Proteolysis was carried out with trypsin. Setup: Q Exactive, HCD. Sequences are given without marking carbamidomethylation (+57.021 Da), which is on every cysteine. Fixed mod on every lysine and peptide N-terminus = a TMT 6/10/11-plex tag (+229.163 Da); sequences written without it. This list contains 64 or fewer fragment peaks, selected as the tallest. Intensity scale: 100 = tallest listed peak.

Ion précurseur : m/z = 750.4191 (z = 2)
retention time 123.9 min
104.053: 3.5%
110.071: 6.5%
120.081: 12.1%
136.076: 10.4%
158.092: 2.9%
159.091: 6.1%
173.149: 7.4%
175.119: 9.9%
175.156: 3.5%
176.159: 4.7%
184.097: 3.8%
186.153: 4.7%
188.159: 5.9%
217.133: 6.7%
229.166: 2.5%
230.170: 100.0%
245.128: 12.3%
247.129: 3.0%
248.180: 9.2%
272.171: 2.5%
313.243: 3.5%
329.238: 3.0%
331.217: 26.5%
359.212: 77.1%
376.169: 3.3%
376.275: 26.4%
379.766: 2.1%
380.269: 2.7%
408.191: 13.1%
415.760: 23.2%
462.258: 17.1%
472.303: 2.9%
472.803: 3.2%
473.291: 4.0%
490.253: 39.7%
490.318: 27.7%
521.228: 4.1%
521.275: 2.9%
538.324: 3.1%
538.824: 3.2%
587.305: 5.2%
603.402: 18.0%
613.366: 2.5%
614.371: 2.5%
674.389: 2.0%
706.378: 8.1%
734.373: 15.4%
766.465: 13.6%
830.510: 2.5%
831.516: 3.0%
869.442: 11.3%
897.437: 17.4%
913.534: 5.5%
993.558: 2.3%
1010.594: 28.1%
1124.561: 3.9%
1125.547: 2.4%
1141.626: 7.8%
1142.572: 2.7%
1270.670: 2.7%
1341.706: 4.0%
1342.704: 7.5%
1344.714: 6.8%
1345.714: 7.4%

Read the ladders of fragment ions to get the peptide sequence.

Precursor m/z 750.4191, charge 2+, neutral mass 1498.824 Da.

Series: y; read from: C-terminus; start: water plus a proton (19.018):
y1 376.275: +357.257 = K(+229.16)
y2 490.318: +114.043 = N
y3 603.402: +113.084 = L/I
y4 766.465: +163.063 = Y
y5 913.534: +147.069 = F
y6 1010.594: +97.060 = P
y7 1141.626: +131.032 = M
Gap between the last y ion and the whole peptide (MH+): 358.20 = E with the terminal +229.16

Here is the b series, read from the N-terminus and starting from a proton (1.007):
b1 359.212: +358.205 = E with the terminal +229.16
b2 490.253: +131.041 = M
b3 587.305: +97.052 = P
b4 734.373: +147.068 = F
b5 897.437: +163.064 = Y
b7 1124.561: +227.124 = possibly A + R, or L/I + N, or Q + V
Last b ion to whole peptide (MH+, less water): 357.26 = K(+229.16)

For the matched peptide, EMPFYINK, the calculated mass is 1498.826 Da. Caveat: nothing in these steps tells L from I.

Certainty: almost certain
Assignments: 104.053 [imm. M], 120.081 [imm. F], 136.076 [imm. Y], 217.133 [int(PF-CO)], 230.170 [cleaved tag], 245.128 [int(PF)], 331.217 [a1], 359.212 [b1], 376.169 [int(MPF)], 376.275 [y1], 408.191 [int(PFY)], 462.258 [a2], 473.291 [y2-NH3], 490.253 [b2], 490.318 [y2], 521.275 [int(PFYI)], 587.305 [b3], 603.402 [y3], 706.378 [a4], 734.373 [b4], 766.465 [y4], 869.442 [a5], 897.437 [b5], 913.534 [y5], 993.558 [y6-NH3], 1010.594 [y6], 1124.561 [b7], 1141.626 [y7]